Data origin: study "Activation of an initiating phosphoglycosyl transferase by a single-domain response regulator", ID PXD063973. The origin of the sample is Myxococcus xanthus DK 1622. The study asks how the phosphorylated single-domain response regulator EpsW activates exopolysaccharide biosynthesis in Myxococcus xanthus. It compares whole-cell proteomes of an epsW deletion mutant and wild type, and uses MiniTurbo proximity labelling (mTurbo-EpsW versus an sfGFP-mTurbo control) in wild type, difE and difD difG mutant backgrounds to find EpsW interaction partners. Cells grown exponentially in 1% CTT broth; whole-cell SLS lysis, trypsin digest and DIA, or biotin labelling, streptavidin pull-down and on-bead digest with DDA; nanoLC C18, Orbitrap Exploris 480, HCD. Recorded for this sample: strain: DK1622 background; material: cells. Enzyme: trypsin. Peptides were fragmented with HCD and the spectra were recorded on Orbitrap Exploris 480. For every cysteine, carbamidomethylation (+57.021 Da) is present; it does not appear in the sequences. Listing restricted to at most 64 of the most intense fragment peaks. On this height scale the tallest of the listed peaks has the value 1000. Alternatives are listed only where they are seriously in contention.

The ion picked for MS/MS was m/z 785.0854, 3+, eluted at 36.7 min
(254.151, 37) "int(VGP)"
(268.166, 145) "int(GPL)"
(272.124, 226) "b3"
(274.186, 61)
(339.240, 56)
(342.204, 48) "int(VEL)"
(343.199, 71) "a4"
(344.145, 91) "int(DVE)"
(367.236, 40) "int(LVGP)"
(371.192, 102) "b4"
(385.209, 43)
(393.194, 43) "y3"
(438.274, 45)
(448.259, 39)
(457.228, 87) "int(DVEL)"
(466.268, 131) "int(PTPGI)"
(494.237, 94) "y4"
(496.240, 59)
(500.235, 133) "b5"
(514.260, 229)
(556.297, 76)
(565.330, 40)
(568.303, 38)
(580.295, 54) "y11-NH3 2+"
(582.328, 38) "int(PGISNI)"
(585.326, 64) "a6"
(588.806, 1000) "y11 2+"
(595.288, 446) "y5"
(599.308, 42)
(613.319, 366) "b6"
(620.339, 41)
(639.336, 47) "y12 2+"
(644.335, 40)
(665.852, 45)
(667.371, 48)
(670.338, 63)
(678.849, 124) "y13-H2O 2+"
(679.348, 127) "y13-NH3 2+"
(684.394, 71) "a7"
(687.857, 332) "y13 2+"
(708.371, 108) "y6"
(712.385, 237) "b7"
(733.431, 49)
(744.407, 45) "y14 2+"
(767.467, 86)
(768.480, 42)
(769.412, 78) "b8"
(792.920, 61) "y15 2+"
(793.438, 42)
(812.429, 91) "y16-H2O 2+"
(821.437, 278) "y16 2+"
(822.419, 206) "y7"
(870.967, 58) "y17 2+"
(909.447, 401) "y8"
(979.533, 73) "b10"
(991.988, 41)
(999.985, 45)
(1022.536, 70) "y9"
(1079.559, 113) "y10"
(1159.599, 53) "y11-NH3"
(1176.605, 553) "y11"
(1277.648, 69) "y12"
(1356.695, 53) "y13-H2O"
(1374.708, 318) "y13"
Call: GVDVELVGPLPTPGISNITTSMR
How sure: very strong, 99%
Modifications: none; Formula: C102H173N27O34S; Monoisotopic mass: 2352.2359 Da; Error: -0.6 ppm; Intensity explained: 84%; Protein's organism: Myxococcus xanthus; Measured neutral mass: 2352.234 Da; Specificity: one end was not made by the enzyme; Residues whose order the peaks leave open: G1-D3, S21-R23